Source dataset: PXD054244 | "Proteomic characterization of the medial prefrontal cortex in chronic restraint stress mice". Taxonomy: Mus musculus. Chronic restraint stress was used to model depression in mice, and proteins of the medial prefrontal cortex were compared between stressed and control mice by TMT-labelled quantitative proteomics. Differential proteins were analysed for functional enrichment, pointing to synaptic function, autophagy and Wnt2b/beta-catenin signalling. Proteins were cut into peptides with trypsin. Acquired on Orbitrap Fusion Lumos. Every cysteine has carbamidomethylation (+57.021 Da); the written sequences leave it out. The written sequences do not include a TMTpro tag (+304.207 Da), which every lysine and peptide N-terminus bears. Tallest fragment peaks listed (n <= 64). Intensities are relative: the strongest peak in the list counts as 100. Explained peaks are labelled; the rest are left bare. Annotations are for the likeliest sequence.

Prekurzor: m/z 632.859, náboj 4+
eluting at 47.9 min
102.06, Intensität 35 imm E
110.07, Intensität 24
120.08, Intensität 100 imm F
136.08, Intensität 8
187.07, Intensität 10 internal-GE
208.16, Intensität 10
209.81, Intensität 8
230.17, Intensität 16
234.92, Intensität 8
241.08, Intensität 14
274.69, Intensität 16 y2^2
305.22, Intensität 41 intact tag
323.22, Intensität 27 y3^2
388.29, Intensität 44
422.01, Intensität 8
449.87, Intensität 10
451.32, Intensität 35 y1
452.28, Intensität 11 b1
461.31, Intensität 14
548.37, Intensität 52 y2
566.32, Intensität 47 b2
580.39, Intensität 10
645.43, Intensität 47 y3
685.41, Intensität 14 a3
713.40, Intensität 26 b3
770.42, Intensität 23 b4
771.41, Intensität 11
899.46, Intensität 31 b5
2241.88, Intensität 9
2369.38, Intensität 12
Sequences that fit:
- FNFGEEEFKFPPK [0.99]
Molecular formula: C103[13C]21H181N19[15N]6O30 | Backbone bonds with an ion: 8 of 12 | Observed mass: 2527.407 Da